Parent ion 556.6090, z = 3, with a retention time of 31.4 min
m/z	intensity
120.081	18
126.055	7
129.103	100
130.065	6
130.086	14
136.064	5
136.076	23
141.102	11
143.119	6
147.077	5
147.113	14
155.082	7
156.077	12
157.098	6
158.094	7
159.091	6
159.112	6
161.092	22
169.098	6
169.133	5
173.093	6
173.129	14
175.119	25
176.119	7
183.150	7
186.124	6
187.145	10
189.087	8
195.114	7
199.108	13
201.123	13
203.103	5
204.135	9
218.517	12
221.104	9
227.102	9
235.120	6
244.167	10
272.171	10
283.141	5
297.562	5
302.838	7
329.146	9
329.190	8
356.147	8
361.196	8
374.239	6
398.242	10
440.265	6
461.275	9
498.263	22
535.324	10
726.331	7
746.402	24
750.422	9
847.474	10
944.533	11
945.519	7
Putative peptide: TSPEESYKPSTSGLGK [90%]
Modifications: none
Theoretical neutral mass: 1666.8050 Da
Error: +0.1 ppm
Share of listed intensity explained: 38%
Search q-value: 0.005
Neutral mass: 1666.805 Da
Residues the ladder does not order: T1-S2, P3-K8, P9-T11
Fragment annotation:
m/z 129.103: y1-H2O+
m/z 130.086: y1-NH3+
m/z 136.076: immonium Y
m/z 147.113: y1+
m/z 159.112: y3++
m/z 161.092: a2+
m/z 186.124: y2-H2O+
m/z 189.087: b2+
m/z 204.135: y2+
m/z 356.147: internal PEE
m/z 374.239: y4+
m/z 461.275: y5+
m/z 746.402: y8+

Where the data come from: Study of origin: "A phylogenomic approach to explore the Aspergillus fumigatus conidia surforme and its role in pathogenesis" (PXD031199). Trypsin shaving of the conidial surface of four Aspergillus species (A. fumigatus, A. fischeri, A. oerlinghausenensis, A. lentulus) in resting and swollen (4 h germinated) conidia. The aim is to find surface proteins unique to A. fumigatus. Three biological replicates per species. The sample: material: conidial surface peptides (trypsin shaving); medium: potato dextrose agar. Protease: trypsin. The peptides were measured on Q Exactive HF.